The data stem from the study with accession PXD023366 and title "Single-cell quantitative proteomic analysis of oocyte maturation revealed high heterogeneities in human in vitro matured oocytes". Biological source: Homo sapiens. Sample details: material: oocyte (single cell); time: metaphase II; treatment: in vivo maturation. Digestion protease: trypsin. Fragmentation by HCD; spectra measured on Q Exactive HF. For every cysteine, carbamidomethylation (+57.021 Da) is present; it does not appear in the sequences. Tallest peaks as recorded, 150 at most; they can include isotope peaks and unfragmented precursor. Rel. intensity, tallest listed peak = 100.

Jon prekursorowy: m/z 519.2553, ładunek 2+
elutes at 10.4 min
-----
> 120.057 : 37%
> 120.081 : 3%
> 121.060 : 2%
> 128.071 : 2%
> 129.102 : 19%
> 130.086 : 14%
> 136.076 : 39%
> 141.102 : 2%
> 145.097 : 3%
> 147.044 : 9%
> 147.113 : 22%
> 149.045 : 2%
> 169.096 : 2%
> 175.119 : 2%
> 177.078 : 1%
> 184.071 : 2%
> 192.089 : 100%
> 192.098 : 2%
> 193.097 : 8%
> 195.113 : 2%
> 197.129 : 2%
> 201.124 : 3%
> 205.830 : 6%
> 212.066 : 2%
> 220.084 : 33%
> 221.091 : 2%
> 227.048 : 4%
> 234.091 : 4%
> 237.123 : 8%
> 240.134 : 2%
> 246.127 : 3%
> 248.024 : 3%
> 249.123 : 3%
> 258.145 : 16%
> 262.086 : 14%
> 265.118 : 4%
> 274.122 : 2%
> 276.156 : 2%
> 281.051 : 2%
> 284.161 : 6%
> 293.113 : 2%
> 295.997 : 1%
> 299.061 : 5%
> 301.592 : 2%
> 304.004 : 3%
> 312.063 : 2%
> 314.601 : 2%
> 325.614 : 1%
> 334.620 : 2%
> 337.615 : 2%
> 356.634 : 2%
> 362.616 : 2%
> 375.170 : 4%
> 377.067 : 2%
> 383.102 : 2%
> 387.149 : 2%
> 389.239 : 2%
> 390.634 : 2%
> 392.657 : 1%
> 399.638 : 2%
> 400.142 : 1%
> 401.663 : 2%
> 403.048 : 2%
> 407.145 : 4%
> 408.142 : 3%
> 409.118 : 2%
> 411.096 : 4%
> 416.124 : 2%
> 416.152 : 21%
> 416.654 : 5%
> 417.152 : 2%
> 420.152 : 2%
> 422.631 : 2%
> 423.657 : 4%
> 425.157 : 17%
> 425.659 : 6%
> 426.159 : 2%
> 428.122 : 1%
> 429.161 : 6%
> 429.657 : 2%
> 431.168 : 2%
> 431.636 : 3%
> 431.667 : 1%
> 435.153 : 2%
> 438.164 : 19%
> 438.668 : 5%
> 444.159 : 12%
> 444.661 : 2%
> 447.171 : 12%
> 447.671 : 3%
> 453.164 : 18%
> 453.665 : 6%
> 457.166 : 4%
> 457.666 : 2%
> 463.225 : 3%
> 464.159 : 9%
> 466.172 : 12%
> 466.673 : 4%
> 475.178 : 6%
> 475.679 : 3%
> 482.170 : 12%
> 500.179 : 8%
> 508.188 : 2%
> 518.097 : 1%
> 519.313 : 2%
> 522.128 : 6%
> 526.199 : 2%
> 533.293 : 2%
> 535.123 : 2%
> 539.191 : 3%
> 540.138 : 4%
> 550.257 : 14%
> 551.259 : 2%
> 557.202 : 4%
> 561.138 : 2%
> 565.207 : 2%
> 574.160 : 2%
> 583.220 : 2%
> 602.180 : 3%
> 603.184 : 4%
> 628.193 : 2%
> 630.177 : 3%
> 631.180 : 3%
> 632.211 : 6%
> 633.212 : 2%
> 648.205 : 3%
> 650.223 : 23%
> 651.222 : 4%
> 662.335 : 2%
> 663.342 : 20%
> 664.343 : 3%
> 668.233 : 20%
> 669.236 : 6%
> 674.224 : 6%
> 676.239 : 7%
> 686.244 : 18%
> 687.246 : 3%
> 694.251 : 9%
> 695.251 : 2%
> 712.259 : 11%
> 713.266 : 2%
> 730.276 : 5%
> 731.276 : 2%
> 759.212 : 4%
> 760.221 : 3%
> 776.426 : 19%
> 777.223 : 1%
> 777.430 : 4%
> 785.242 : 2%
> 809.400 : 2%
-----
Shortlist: {"TCLLSSNSR": 0.90}
PTMs: only the fixed ones
Molecular formula: C40H72N14O16S
Backbone bonds with an ion: 5 of 8
Protein match: Transducin-like enhancer protein 6 (TLE6, Q9H808)
Protein positions: 339-347
Protein's organism: Homo sapiens
Measured neutral mass: 1036.496 Da
Order taken from the database: T1-C2, S6-S8
Peaks accounted for:
y1+ 175.119
y4+ 463.225
y5+ 550.257
y6+ 663.342
y7+ 776.426
b2+ 262.086
b3+ 375.170
a2+ 234.091
y5+ iso1 551.259
y6+ iso1 664.343
y7+ iso1 777.430